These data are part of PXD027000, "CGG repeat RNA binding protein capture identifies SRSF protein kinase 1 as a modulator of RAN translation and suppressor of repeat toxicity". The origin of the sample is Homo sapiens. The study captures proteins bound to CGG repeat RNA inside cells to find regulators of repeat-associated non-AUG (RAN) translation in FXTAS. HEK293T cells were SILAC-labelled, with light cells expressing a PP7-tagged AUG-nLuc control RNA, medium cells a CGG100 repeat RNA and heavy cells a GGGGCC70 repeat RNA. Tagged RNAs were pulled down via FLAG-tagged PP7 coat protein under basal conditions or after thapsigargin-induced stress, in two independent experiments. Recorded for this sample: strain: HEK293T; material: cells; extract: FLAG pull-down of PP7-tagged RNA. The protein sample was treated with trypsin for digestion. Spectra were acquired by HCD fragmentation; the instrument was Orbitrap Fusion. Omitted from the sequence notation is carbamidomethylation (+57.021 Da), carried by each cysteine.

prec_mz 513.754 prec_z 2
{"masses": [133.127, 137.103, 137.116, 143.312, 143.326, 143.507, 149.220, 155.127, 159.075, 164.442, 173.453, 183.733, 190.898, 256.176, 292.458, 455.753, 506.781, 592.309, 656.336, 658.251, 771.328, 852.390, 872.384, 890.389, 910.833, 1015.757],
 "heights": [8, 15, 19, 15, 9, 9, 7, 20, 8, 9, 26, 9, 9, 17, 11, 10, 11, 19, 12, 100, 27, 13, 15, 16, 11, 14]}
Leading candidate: SR(+10)ECDITK(+8) (prob. 55%); else other (prob. 45%)
Observed mass: 1025.493 Da
Interpreted peaks:
* 155.127 = y1
* 256.176 = y2
* 658.251 = b5
* 872.384 = b7
* 137.116 = y1-H2O